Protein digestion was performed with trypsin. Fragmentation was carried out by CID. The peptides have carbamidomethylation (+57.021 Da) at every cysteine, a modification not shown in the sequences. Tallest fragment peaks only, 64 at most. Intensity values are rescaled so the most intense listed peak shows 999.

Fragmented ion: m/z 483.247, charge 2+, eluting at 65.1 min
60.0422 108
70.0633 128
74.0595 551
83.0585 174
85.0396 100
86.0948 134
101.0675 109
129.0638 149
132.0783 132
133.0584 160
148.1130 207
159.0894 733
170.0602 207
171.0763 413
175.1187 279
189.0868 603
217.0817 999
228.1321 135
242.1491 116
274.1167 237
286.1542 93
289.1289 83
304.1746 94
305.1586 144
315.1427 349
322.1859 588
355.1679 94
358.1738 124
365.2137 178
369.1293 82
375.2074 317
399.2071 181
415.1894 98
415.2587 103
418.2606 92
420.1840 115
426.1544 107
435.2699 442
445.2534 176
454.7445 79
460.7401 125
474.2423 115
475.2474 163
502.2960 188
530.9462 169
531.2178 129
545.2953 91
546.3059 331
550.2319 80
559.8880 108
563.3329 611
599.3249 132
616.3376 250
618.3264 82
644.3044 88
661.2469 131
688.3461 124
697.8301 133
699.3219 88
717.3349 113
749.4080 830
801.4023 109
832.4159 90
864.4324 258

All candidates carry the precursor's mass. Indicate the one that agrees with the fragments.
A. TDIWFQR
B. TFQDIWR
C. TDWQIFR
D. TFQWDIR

C, namely TDWQIFR.

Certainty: 99%
Explained peaks: b2 = 217.0817, y5 = 749.4080, immonium W = 159.0894, y4 = 563.3329, a2 = 189.0868, y2 = 322.1859, a1 = 74.0595, y3 = 435.2699, internal-WQ = 315.1427, y4-NH3 = 546.3059, y5²⁺ = 375.2074, y1 = 175.1187, y6 = 864.4324, y2-NH3 = 305.1586, immonium L/I = 86.0948, b4 = 531.2178, internal-QI = 242.1491, prec-H2O²⁺ = 474.2423, y2-H2O = 304.1746, b5 = 644.3044